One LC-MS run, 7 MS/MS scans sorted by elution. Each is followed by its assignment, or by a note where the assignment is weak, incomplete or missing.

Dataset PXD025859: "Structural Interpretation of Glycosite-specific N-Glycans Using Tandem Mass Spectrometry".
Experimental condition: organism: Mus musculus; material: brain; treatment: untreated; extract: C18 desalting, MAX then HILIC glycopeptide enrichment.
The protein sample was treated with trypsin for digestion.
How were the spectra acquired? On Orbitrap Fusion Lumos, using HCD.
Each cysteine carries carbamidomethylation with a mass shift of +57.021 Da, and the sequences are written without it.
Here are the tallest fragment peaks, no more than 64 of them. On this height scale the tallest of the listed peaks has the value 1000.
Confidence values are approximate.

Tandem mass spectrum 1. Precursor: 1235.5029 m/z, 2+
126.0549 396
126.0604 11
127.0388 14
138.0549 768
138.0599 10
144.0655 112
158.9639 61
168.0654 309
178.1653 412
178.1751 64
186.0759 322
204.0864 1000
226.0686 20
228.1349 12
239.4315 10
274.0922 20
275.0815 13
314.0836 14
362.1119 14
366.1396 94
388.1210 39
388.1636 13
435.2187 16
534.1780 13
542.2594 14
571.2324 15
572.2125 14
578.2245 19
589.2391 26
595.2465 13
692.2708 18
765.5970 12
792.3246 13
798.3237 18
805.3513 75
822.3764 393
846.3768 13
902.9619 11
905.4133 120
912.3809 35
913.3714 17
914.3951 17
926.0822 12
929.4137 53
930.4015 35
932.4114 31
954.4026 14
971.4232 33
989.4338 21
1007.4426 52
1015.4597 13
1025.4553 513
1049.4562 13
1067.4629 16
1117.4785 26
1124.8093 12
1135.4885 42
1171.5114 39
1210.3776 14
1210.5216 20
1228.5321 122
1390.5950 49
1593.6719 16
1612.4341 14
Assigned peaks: 138.0549 HexNAc fragment oxonium | 144.0655 HexNAc fragment oxonium | 168.0654 HexNAc-2H2O oxonium | 186.0759 HexNAc-H2O oxonium | 204.0864 HexNAc oxonium | 228.1349 b2 | 275.0815 int NC | 362.1119 int CNS | 366.1396 HexHexNAc oxonium | 388.1636 b3 | 435.2187 y4 | 571.2324 b5-H2O | 572.2125 b5-NH3 | 578.2245 y5-NH3 | 589.2391 b5 | 595.2465 y5 | 692.2708 y6-NH3 | 822.3764 Y0 | 1025.4553 Y1 | 1171.5114 Y1+Fuc | 1228.5321 Y2 | 1390.5950 Y3
First choice: INCN[+1647.6132]SSK (confidence 0.90)

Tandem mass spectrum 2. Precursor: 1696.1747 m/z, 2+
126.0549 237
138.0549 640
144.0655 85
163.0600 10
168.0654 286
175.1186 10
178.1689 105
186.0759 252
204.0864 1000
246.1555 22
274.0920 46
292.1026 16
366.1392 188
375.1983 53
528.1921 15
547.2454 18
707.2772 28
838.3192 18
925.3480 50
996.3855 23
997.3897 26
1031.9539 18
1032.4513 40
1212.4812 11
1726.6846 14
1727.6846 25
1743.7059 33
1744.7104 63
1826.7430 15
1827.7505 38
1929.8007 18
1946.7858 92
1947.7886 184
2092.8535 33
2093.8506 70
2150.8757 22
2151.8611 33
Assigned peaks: 138.0549 HexNAc fragment oxonium | 144.0655 HexNAc fragment oxonium | 168.0654 HexNAc-2H2O oxonium | 175.1186 y1 | 186.0759 HexNAc-H2O oxonium | 204.0864 HexNAc oxonium | 246.1555 y2 | 366.1392 HexHexNAc oxonium | 375.1983 y3 | 528.1921 Hex2HexNAc oxonium | 547.2454 y5 | 707.2772 y6 | 838.3192 y7 | 925.3480 y8 | 996.3855 y9 | 997.3897 y9 isotope | 1743.7059 Y0 | 1744.7104 Y0 isotope | 1946.7858 Y1 | 1947.7886 Y1 isotope | 2092.8535 Y1+Fuc | 2093.8506 Y1+Fuc isotope
First choice: LTSCATNASMCGDEAR carrying about 1648 Da of N-glycan of unsettled composition (confidence 0.90)

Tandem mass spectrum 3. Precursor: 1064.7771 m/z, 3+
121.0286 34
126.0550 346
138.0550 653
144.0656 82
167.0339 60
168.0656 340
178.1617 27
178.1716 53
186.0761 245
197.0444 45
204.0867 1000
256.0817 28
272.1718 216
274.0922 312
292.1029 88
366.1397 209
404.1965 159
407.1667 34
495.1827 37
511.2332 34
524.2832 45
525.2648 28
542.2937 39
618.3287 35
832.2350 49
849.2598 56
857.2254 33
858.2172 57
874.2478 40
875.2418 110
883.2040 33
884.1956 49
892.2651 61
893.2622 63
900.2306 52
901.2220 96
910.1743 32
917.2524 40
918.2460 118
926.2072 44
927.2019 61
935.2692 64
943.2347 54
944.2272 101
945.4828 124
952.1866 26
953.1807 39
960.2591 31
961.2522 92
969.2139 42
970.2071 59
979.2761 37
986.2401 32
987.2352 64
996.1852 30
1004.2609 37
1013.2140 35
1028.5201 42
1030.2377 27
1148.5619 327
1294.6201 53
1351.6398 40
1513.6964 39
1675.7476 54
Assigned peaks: 138.0550 HexNAc fragment oxonium | 144.0656 HexNAc fragment oxonium | 168.0656 HexNAc-2H2O oxonium | 186.0761 HexNAc-H2O oxonium | 204.0867 HexNAc oxonium | 274.0922 NeuAc-H2O oxonium | 292.1029 NeuAc oxonium | 366.1397 HexHexNAc oxonium | 404.1965 y3 | 524.2832 b6-H2O | 525.2648 b6-NH3 | 542.2937 b6 | 618.3287 y5 | 945.4828 Y0 | 1148.5619 Y1 | 1294.6201 Y1+Fuc | 1351.6398 Y2 | 1513.6964 Y3 | 1675.7476 Y4
First choice: GGNVTLPCK with an N-glycan of about 2247 Da, composition not settled (confidence 0.90)

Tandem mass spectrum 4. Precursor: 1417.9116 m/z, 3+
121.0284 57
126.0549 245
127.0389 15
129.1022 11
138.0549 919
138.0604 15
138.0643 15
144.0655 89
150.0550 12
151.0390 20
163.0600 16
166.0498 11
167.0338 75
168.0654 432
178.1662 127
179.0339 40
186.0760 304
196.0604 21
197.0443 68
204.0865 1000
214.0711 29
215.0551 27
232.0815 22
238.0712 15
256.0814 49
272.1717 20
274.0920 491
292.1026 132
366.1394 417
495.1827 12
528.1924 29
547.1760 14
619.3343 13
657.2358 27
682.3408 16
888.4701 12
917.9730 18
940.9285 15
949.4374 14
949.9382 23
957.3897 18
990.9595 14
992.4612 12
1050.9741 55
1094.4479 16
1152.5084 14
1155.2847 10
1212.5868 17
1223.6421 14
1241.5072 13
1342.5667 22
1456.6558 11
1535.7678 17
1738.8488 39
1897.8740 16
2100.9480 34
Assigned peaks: 129.1022 y1-H2O | 138.0549 HexNAc fragment oxonium | 144.0655 HexNAc fragment oxonium | 168.0654 HexNAc-2H2O oxonium | 186.0760 HexNAc-H2O oxonium | 204.0865 HexNAc oxonium | 366.1394 HexHexNAc oxonium | 528.1924 Hex2HexNAc oxonium | 949.4374 Y0^2 | 949.9382 Y0^2 isotope | 957.3897 y8 | 1050.9741 Y1^2 | 1094.4479 y9 | 1152.5084 Y2^2 | 1241.5072 y10 | 1342.5667 y11 | 1897.8740 Y0 | 2100.9480 Y1
First choice: GNGTLITFHSAFQCCGK plus an N-glycan near 2353 Da; its composition is open, taking the precursor as the M+1 isotope peak (confidence 0.90)

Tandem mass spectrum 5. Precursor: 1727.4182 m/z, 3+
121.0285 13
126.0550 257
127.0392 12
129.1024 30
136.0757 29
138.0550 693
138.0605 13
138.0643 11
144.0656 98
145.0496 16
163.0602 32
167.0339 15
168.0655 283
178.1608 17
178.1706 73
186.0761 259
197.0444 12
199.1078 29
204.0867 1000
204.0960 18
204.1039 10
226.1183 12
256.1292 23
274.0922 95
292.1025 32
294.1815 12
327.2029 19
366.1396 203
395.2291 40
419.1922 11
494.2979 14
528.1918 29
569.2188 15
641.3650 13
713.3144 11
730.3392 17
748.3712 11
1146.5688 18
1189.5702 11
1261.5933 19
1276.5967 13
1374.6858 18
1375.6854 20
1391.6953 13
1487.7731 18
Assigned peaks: no ion series assigned
First choice: none found

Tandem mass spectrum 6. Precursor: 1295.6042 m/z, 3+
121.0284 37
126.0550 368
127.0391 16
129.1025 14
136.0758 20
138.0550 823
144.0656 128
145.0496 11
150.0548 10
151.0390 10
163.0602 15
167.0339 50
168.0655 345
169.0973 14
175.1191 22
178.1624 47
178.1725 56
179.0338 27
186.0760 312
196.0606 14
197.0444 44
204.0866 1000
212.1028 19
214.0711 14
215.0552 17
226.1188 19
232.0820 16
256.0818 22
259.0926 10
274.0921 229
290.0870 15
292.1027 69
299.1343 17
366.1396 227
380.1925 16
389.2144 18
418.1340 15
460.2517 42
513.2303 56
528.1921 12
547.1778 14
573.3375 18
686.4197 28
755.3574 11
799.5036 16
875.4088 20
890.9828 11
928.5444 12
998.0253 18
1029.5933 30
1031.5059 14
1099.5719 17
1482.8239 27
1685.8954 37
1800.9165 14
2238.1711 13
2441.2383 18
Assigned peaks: no ion series assigned
First choice: no reliable match

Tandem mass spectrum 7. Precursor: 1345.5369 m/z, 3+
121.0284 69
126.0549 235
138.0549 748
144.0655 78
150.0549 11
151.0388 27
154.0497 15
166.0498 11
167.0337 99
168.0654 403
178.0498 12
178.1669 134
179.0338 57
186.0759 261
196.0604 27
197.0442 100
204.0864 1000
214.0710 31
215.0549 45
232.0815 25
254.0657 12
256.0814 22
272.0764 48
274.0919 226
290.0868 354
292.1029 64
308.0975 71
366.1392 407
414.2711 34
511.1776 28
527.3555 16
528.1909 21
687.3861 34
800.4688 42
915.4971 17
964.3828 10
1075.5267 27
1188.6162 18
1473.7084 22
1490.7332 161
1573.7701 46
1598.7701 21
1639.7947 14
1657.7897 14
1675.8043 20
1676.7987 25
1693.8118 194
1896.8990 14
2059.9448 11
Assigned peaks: 138.0549 HexNAc fragment oxonium | 144.0655 HexNAc fragment oxonium | 168.0654 HexNAc-2H2O oxonium | 186.0759 HexNAc-H2O oxonium | 204.0864 HexNAc oxonium | 290.0868 NeuGc-H2O oxonium | 308.0975 NeuGc oxonium | 366.1392 HexHexNAc oxonium | 414.2711 y4 | 527.3555 y5 | 528.1909 Hex2HexNAc oxonium | 687.3861 y6 | 800.4688 y7 | 915.4971 y8 | 964.3828 b8 | 1075.5267 y9 | 1188.6162 y10 | 1490.7332 Y0 | 1693.8118 Y1 | 1896.8990 Y2
First choice: NSTLCDLCIGPLK carrying about 2544 Da of N-glycan of unsettled composition (confidence 0.90)